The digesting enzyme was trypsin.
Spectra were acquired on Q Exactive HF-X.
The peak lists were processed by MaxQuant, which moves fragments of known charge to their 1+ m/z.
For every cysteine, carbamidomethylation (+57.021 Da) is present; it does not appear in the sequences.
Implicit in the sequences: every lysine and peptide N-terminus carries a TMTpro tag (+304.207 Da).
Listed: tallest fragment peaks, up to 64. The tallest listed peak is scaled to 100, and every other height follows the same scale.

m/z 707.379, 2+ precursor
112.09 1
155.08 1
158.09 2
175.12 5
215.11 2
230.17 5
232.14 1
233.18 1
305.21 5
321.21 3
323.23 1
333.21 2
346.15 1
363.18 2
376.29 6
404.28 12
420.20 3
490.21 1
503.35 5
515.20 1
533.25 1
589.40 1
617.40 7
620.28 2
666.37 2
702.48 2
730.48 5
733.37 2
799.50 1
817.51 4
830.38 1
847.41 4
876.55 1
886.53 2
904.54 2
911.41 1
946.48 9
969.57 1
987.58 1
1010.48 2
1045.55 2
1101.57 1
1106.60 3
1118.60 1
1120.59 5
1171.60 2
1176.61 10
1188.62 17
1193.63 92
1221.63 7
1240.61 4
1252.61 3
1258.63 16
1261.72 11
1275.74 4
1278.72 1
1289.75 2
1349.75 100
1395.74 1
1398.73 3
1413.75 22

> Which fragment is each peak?
- y1, 175.12
- y2, 232.14
- y3, 363.18
- y8, 911.41
- y9, 1010.48
- b1, 404.28
- b2, 503.35
- b3, 617.40
- b4, 730.48
- b5, 817.51
- b6, 904.54
- y1-NH3, 158.09
- y2-NH3, 215.11
- y3-NH3, 346.15
- y5-CH4SO, 533.25
- y6-CH4SO, 620.28
- y7-CH4SO, 733.37
- y8-CH4SO, 847.41
- y9-CH4SO, 946.48
- b5-H2O, 799.50
- b6-H2O, 886.53
- b7-CH4SO, 987.58
- b9-H2O, 1221.63
- a1, 376.29
- a3, 589.40
- a4, 702.48
- a6, 876.55
- p, 1413.75
- R-NH3 immonium, 112.09
- tag ion, 305.21

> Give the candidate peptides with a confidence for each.
- VVNISSM(ox)MGR	very strong, 98%

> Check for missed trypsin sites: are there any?
No.

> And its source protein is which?
D-beta-hydroxybutyrate dehydrogenase, mitochondrial (BDH1, A0A9F5JFF0), residues 195 to 204.

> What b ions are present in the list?
b1, b2, b3, b4, b5 and b6.

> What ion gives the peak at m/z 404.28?
That peak, m/z 404.28, is b1: the first residue (V), charge 1+.